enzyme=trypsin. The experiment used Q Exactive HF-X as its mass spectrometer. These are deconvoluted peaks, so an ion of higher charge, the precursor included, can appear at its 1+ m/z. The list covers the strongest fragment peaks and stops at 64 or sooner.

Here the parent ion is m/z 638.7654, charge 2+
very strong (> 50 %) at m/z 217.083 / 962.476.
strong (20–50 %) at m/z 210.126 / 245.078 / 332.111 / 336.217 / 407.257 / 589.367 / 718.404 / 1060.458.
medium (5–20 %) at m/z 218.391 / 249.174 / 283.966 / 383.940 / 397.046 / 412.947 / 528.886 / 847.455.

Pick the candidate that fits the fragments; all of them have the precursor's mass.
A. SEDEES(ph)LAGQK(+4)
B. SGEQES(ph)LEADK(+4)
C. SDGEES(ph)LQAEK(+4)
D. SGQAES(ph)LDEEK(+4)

A fits best.

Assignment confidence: 0.99
Annotation:
- 217.083: b2
- 245.078: internal-ED
- 332.111: b3
- 336.217: y3
- 407.257: y4
- 589.367: y6-H3PO4
- 718.404: y7-H3PO4
- 847.455: y8-H3PO4
- 962.476: y9-H3PO4
- 1060.458: y9